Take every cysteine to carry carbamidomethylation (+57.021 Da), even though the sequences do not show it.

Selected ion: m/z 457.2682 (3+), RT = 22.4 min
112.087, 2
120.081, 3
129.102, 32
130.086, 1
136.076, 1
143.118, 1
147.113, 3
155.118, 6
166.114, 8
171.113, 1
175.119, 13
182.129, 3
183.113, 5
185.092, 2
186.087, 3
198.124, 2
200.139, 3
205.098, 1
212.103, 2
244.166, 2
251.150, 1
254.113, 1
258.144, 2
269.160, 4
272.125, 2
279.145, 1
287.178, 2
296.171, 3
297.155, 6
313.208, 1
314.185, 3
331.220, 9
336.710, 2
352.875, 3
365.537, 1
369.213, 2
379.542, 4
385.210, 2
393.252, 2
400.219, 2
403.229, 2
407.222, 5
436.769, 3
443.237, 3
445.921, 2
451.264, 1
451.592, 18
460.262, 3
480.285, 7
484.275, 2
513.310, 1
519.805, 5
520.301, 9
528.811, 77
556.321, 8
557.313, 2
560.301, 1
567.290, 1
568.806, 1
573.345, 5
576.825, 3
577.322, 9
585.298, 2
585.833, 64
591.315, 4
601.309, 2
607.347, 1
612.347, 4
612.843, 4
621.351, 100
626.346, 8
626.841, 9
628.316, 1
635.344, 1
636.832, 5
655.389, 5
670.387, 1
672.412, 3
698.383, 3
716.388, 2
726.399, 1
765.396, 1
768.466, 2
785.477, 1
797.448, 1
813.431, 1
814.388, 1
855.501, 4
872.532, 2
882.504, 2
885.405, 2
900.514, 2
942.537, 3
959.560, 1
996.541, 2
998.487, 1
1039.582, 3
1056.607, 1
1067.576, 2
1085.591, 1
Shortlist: {"KANPSSLVLERR": 0.99}
Calculated mass: 1368.7837 Da | Precursor mass error: -0.7 ppm | Intensity explained: 74% | Bond coverage: 11 of 11 | Measured neutral mass: 1368.783 Da | Order taken from the database: none
Interpreted peaks:
112.087  immonium R-NH3
166.114  y2++
175.119  y1
182.129  b2-H2O
183.113  b2-NH3
185.092  int. PS
186.087  int. AN
200.139  b2
212.103  int. NP
254.113  int. PSS-H2O
272.125  int. PSS
287.178  y4++
296.171  b3-H2O
297.155  b3-NH3
313.208  y2-H2O
314.185  b3
331.220  y2
336.710  y5++
352.875  y9+++
385.210  int. PSSL
393.252  y6++
436.769  y7++
443.237  y3-NH3
451.264  p-H2O+++
451.592  p-NH3+++
460.262  y3
480.285  y8++
484.275  int. PSSLV
519.805  y9-H2O++
528.811  y9++
556.321  y4-NH3
567.290  b6-H2O
573.345  y4
576.825  y10-H2O++
577.322  y10-NH3++
585.298  b6
585.833  y10++
612.347  y11-H2O++
612.843  y11-NH3++
621.351  y11++
655.389  y5-NH3
670.387  a7
672.412  y5
698.383  b7
768.466  y6-NH3
797.448  b8
855.501  y7-NH3
872.532  y7
942.537  y8-NH3
959.560  y8
1039.582  b10
1056.607  y9

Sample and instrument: Conditions of this sample: run type: standard. The fragmentation method was HCD. Source: synthetic peptides.